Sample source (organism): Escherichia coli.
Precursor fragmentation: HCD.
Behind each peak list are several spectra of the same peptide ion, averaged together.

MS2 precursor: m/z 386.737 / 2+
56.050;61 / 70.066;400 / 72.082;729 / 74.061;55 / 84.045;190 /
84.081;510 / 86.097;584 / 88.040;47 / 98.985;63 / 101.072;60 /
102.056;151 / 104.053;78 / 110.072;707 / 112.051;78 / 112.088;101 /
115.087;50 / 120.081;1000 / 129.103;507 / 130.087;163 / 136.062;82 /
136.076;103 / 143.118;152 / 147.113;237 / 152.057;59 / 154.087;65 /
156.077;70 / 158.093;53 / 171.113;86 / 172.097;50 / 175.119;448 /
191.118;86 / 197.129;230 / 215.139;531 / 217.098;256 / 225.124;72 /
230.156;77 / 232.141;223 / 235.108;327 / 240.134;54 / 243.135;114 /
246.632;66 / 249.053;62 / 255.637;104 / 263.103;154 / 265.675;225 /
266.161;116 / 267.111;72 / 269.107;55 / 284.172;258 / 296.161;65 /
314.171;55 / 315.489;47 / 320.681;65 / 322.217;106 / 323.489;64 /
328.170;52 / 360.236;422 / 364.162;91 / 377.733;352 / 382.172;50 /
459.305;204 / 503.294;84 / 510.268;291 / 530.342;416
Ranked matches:
#1 ELAVKGR (prob. 99%)
PTMs: none
Calculated monoisotopic mass: 771.4603 Da
Matched intensity: 45%
Backbone bonds with an ion: 6 of 6
Matched peaks: 72.082 -> imm(V); 84.045 -> imm(E-H2O); 84.081 -> imm(K-NH3); 86.097 -> imm(L/I); 102.056 -> a1; 112.088 -> imm(R-NH3); 158.093 -> y1-NH3; 175.119 -> y1; 215.139 -> a2; 225.124 -> b2-H2O; 230.156 -> y4++; 232.141 -> y2; 243.135 -> b2; 265.675 -> y5++; 296.161 -> b3-H2O; 314.171 -> b3; 322.217 -> y6++; 360.236 -> y3; 377.733 -> p-H2O++; 459.305 -> y4; 530.342 -> y5